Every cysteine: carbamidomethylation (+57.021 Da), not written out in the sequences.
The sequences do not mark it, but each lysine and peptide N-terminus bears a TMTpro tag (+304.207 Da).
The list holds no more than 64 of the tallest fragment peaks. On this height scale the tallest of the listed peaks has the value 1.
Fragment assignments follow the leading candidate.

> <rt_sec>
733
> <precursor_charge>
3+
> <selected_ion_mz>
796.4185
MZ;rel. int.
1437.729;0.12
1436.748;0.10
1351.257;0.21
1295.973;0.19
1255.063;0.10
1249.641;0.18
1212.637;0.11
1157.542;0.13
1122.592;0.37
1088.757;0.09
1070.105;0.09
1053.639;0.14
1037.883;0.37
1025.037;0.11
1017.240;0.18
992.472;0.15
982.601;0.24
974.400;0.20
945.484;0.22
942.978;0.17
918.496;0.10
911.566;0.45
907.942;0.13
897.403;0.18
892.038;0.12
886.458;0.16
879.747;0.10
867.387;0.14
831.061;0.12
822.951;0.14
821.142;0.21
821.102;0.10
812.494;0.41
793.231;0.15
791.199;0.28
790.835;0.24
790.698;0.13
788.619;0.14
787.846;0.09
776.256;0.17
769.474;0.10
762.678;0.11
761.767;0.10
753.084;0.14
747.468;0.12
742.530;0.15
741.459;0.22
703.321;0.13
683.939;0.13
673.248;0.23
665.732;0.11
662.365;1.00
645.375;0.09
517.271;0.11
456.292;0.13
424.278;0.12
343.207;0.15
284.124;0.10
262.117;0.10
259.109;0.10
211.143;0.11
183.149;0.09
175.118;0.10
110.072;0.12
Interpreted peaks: 662.365 (b3); 911.566 (y9); 812.494 (y8); 982.601 (y10); 673.248 (internal PEGMEE); 945.484 (b6); 741.459 (y7); 343.207 (y3); 1053.639 (y11); 456.292 (y4); 284.124 (internal PEG); 175.118 (y1)
Top hit: EEVPEGMEEAAVASVVLPAR (confidence 0.99)
PTMs: only the fixed ones
Theoretical neutral mass: 2386.2375 Da
Share of listed intensity explained: 31%
Cleavages seen: 10 of 19
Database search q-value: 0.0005
Protein: Bcl-2-like protein 13 (BCL2L13, Q9BXK5)
Position in protein: 313-332
Organism: Homo sapiens

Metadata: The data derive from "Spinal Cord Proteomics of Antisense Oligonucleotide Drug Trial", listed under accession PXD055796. Origin (species): Homo sapiens. Enzyme used for proteolysis: trypsin. Fragmentation was carried out by HCD, with Orbitrap Astral as the instrument.